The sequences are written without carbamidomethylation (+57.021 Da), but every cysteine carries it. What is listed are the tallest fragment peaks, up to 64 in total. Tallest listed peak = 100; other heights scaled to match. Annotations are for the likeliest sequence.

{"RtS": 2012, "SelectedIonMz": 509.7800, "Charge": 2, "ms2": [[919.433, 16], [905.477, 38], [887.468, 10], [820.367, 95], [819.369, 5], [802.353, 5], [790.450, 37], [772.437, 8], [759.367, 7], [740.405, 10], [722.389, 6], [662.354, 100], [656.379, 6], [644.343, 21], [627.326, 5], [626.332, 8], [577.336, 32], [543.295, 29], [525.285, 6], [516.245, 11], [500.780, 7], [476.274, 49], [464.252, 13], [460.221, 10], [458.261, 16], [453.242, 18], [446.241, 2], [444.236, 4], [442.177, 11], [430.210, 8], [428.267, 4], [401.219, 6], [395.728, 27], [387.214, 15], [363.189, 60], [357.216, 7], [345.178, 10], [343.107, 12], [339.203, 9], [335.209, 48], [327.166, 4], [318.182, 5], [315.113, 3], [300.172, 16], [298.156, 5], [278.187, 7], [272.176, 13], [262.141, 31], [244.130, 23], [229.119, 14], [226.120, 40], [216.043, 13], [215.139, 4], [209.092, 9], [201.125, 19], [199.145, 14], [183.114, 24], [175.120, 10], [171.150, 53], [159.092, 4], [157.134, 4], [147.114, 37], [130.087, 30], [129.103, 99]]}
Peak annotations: 147.114 y(1), 262.141 y(2), 363.189 y(3), 476.274 y(4), 662.354 y(5), 790.450 y(6), 395.728 y(6)²⁺, 905.477 y(7), 453.242 y(7)²⁺, 229.119 b(2), 357.216 b(3), 543.295 b(4), 656.379 b(5), 129.103 y(1)-H2O, 130.087 y(1)-NH3, 244.130 y(2)-H2O, 345.178 y(3)-H2O, 458.261 y(4)-H2O, 644.343 y(5)-H2O, 772.437 y(6)-H2O, 387.214 y(6)-NH3²⁺, 887.468 y(7)-H2O, 444.236 y(7)-H2O²⁺, 339.203 b(3)-H2O, 525.285 b(4)-H2O, 740.405 b(6)-NH3, 201.125 a(2), 500.780 prec-H2O²⁺, 215.139 int. LT, 272.176 int. WL-CO, 300.172 int. WL, 401.219 int. WLT, 428.267 int. KWL, 430.210 int. DKW, 516.245 int. WLTD, 159.092 immonium W
Hits:
1. LDKWLTDK (confidence 90%)
Monoisotopic mass: 1017.5495 Da
Precursor error: -4.0 ppm
Precursor neutral mass: 1017.545 Da
Order not fixed by the main ion series: none

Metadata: Sample from Homo sapiens. Cleavage enzyme: trypsin. Fragmentation by HCD.